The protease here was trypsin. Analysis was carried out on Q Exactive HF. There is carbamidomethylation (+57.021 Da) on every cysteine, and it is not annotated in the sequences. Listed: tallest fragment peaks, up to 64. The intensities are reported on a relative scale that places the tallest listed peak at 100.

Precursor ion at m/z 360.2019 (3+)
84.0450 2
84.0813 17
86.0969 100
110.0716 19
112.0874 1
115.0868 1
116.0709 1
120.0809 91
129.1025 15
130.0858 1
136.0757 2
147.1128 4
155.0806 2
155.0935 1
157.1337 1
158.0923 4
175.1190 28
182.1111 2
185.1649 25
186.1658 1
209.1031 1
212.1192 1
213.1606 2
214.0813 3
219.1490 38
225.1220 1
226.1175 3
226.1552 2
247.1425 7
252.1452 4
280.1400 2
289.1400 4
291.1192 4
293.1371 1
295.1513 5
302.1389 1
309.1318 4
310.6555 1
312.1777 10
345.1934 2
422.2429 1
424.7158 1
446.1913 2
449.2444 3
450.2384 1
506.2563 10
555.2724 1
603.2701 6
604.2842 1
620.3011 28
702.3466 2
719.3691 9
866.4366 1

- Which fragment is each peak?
  175.12  y1
312.18  y2
225.12  y3²⁺
506.26  y4
620.30  y5
310.66  y5²⁺
719.37  y6
866.44  y7
213.16  b2
158.09  y1-NH3
295.15  y2-NH3
603.27  y5-NH3
302.14  y5-NH3²⁺
702.35  y6-NH3
185.16  a2
219.15  VF-CO internal
247.14  VF internal
309.13  NGH internal
446.19  NGHH internal
86.10  immonium L/I
110.07  immonium H
112.09  immonium R-NH3
120.08  immonium F

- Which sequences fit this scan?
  {"IVFVNGHHR": 0.99}

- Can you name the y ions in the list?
  y1, y2, y3, y4, y5, y6 and y7.

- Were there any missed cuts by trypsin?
  None present.